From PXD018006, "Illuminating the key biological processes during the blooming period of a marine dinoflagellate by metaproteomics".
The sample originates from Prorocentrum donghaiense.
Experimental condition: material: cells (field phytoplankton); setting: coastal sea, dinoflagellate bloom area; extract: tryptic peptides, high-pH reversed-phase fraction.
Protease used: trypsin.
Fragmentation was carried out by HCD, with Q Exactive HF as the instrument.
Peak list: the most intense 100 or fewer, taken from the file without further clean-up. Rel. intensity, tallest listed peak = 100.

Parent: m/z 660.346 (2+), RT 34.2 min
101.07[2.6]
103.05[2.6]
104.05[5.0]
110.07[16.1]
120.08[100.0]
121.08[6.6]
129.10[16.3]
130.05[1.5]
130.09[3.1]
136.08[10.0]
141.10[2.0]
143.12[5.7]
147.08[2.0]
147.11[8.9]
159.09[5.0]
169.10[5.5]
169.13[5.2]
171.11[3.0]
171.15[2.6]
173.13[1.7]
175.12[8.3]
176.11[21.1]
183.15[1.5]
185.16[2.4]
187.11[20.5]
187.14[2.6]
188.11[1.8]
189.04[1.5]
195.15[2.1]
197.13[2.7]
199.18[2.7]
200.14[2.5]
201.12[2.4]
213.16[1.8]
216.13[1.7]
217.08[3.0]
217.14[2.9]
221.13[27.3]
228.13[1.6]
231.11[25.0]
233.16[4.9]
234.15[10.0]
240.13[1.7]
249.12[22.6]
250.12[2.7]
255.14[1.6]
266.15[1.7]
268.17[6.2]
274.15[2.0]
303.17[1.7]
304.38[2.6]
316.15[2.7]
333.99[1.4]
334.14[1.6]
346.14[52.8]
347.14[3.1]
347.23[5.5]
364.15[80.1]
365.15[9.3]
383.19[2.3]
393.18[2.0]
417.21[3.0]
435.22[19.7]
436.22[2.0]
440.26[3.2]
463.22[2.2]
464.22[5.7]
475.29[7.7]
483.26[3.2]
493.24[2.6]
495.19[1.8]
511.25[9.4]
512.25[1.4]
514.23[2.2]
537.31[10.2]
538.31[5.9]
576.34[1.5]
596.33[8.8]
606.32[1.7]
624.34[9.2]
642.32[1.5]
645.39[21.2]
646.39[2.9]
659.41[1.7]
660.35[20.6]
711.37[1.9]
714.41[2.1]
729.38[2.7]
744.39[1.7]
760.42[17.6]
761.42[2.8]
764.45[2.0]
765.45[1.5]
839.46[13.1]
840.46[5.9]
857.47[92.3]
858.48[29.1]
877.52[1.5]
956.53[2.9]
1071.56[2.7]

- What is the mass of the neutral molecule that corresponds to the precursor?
  With 1.00728 as the proton mass, (m/z − 1.00728) × 2 = 1318.677 Da.

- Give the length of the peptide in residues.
  13 residues in total.

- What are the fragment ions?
  147.11  y(1) +K
234.15  y(2) +S
347.23  y(3) +L
475.29  y(5) +GA
645.39  y(7) +GL
760.42  y(8) +N[Deamidated]
857.47  y(9) +P
956.53  y(10) +V
1071.56  y(11) +D
249.12  b(2) +FT
364.15  b(3) +D
463.22  b(4) +V
129.10  y(1)-H2O
130.09  y(1)-NH3
216.13  y(2)-H2O
839.46  y(9)-H2O
231.11  b(2)-H2O
346.14  b(3)-H2O
221.13  a(2)
435.22  a(4)
660.35  prec^2
143.12  internal GL-CO
169.13  internal VP-CO
171.11  internal GL
197.13  internal VP
201.12  internal LS
217.08  internal TD
228.13  internal GLG
316.15  internal TDV
383.19  internal PN[Deamidated]GL
511.25  internal PN[Deamidated]GLGA
120.08  immonium F
121.08  immonium F iso1
347.14  b(3)-H2O iso1
365.15  b(3) iso1
436.22  a(4) iso1
512.25  internal PN[Deamidated]GLGA iso1
646.39  y(7) iso1
761.42  y(8) iso1
840.46  y(9)-H2O iso1
858.48  y(9) iso1

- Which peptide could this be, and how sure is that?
  FTDVPN[Deamidated]GLGALSK (prob. 99%)

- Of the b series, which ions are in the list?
  b2, b3 and b4.